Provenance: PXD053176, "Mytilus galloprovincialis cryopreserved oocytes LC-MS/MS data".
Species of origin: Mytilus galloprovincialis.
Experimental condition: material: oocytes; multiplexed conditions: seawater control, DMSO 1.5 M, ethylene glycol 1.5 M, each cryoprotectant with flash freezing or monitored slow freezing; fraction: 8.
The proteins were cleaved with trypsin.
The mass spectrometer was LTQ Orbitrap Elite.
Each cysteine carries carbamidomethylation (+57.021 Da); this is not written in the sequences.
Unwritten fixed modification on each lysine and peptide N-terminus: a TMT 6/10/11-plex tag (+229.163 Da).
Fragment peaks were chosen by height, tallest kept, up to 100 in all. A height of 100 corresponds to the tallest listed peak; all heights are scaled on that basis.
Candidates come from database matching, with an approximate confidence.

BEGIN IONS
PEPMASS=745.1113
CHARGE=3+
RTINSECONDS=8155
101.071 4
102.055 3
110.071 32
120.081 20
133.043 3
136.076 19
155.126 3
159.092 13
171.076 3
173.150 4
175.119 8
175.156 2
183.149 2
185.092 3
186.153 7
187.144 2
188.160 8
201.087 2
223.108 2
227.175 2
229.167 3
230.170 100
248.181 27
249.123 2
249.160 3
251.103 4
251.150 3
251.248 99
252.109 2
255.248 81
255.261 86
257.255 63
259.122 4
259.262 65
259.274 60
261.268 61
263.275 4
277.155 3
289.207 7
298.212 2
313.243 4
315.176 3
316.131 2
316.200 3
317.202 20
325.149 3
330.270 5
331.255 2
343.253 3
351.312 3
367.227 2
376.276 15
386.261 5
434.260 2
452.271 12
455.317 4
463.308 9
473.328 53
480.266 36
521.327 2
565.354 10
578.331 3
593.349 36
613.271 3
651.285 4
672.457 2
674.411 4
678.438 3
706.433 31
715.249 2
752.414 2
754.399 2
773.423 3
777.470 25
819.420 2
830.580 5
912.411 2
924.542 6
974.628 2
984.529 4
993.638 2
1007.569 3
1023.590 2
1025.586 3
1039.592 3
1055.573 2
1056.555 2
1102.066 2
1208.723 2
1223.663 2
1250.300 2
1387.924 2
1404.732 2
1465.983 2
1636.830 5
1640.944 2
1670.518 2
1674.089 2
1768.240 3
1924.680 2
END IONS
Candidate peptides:
1. SYILAFTSQYKPK - 99%
Modified residues: only the fixed ones; Bond coverage: 10 of 12; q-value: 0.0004
Matched peaks:
- y(1)+, 376.28
- y(2)+, 473.33
- y(3)+, 830.58
- b(1)+, 317.20
- b(2)+, 480.27
- b(3)+, 593.35
- b(4)+, 706.43
- b(5)+, 777.47
- b(6)+, 924.54
- b(7)+, 1025.59
- y(2)-H2O+, 455.32
- b(7)-H2O+, 1007.57
- a(1)+, 289.21
- a(2)+, 452.27
- a(3)+, 565.35
- a(4)+, 678.44
- int. ILA, 298.21
- Imm-Q, 101.07
- Imm-F, 120.08
- Imm-Y, 136.08
- intact tag, 230.17